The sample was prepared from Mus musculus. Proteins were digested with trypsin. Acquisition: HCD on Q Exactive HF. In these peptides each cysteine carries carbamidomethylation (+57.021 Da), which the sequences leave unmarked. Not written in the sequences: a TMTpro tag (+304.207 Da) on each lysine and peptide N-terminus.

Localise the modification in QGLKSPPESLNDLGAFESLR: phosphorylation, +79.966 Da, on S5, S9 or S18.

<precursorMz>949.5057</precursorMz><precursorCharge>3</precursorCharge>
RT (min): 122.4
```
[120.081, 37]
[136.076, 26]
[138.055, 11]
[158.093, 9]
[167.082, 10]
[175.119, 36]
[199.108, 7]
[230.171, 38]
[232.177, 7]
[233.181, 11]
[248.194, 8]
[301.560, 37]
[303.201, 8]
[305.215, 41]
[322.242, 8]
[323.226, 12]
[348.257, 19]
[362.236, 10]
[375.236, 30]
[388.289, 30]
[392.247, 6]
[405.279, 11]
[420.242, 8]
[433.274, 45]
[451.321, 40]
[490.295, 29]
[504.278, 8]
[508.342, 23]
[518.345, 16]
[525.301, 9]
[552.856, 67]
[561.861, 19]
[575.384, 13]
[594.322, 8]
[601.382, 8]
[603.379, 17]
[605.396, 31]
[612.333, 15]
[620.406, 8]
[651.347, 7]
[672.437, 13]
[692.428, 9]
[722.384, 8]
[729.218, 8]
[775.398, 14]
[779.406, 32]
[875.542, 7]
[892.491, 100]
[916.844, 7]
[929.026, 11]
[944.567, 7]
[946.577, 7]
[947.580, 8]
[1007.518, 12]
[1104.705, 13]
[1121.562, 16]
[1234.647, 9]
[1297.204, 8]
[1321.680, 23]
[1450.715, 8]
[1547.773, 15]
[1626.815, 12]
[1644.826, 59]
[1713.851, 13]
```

Evidence: y12 at 1321.680, y14 at 1547.773 and y15 at 1644.826. Fits S5. Does not fit S9. S5 accounts for y7 at 779.406, y8 at 892.491 and y15 at 1644.826, which S18 cannot do. Modified at S5: QGLKS(ph)PPESLNDLGAFESLR.

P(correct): 0.99
Ion assignments: y1 175.119; y3 375.236; y4 504.278; y5 651.347; y6 722.384; y7 779.406; y8 892.491; y9 1007.518; y10 1121.562; y11 1234.647; y12 1321.680; y13 1450.715; y14 1547.773; y15 1644.826; b1 433.274; b2 490.295; b3 603.379; b4++ 518.345; y1-NH3 158.093; y15-H2O 1626.815; y16-H3PO4 1713.851; b5-H3PO4 1104.705; b5-H3PO4++ 552.856; b6-H3PO4++ 601.382; b12-H3PO4++ 929.026; a1 405.279; a3 575.384; precursor-H3PO4+++ 916.844; imm. F 120.081; whole tag 305.215